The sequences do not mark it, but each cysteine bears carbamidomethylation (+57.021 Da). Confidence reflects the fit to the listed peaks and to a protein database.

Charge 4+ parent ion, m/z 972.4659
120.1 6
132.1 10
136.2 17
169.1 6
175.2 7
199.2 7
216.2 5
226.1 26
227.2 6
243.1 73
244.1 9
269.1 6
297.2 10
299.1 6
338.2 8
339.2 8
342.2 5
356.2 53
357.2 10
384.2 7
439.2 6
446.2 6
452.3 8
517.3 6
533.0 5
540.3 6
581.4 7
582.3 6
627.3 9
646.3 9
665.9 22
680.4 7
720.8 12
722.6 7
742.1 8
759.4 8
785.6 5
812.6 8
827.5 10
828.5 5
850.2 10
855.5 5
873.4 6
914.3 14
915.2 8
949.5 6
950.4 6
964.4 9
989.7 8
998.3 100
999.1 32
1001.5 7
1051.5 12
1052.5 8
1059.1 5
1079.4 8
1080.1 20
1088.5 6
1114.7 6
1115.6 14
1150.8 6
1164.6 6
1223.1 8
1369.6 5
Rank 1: NQLPSNFAELNNTGSAAYPAGASTAAGFLSHFVENYR, confident, 99%
Molecular formula: C172H252N48O56
Theoretical neutral mass: 3885.8347 Da
Intensity explained: 60%
Bonds covered: 18 of 36
Residues the ladder does not order: N1-Q2, P4-S5, N6-E9, N11-S15, A16-Y18, G21-A22, S23-F28, N35-Y36
Peaks accounted for: 175.2 y(1); 452.3 y(3); 581.4 y(4); 680.4 y(5); 827.5 y(6); 964.4 y(7); 1051.5 y(8); 1164.6 y(9); 850.2 y(15)^2+; 914.3 y(17)^2+; 949.5 y(18)^2+; 998.3 y(19)^2+; 665.9 y(19)^3+; 1150.8 y(22)^2+; 243.1 b(2); 356.2 b(3); 540.3 b(5); 1001.5 b(9); 1114.7 b(10); 226.1 b(2)-NH3; 339.2 b(3)-NH3; 855.5 b(8)-NH3; 120.1 F immonium; 136.2 Y immonium; 357.2 b(3) M+1; 828.5 y(6) M+1; 1052.5 y(8) M+1

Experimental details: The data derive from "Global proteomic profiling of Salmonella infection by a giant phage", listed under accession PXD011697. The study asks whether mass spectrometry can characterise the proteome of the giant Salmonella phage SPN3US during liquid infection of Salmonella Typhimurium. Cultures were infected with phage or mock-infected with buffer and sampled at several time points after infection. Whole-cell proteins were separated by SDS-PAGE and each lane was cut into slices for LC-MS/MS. Sample details: organism: Salmonella enterica serovar Typhimurium; material: cells; medium: M9CA medium with glucose. The digestion used trypsin. The instrument in this experiment was Orbitrap Fusion Lumos. The fragment scans are low resolution (about ±0.5 m/z).